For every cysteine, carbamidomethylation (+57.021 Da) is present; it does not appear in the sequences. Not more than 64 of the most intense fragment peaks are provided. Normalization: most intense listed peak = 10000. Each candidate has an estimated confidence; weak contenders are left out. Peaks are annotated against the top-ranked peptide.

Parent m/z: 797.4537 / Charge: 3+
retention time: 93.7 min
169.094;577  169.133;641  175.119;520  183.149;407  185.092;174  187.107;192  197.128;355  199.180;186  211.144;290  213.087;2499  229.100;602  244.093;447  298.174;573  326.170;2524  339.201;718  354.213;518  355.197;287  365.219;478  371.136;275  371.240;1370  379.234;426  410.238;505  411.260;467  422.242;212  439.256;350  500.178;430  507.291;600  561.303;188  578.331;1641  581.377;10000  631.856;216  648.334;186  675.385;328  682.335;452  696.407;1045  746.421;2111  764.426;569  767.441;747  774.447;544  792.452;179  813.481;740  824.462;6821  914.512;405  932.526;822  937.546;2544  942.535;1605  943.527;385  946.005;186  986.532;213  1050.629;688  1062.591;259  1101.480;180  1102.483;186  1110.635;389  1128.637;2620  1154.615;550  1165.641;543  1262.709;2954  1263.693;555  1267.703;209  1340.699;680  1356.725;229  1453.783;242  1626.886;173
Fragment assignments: 175.119 y1 +R; 371.240 y3 +PV; 581.377 y5 +PI; 696.407 y6 +D; 767.441 y7 +A; 824.462 y8 +G; 937.546 y9 +I; 1050.629 y10 +L; 1165.641 y11 +D; 1262.709 y12 +P; 631.856 y12^2; 187.107 b2 +SV; 355.197 b4 +PA; 764.426 b8; 932.526 b10 +PA; 1128.637 b12 +PV; 354.213 y3-NH3; 169.094 b2-H2O; 675.385 b7-H2O; 746.421 b8-H2O; 914.512 b10-H2O; 1110.635 b12-H2O; 169.133 internal-VP-CO; 183.149 internal-PI-CO; 185.092 internal-PD-CO; 197.128 internal-VP; 211.144 internal-PI; 213.087 internal-PD; 244.093 internal-GAD; 326.170 internal-PDL; 339.201 internal-PIQ; 365.219 internal-VPAP; 379.234 internal-PAPI; 410.238 internal-APIQ; 439.256 internal-PDLI; 507.291 internal-PAPIQ; 578.331 internal-PAPIQA
Top candidate: SVPAPIQAPAPVPDLIGADPIPVR
Assignment confidence: firm
Mods: none; Elemental formula: C110H180N28O31; Backbone bonds with an ion: 14 of 23; From protein: Arf-GAP domain-containing protein (SMACR_06317, A0A8S8ZWG4); Organism: Sordaria macrospora; Neutral mass: 2389.339 Da

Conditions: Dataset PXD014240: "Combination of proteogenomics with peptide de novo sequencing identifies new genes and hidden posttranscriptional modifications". The sample derives from Sordaria macrospora. Sample details: strain: R19027 (wild type); genotype: wild type; genome: PRJNA391581; material: mycelium; time: 7 days; medium: BMM liquid medium; method: trypsin digestion, pH 8. Digested with trypsin.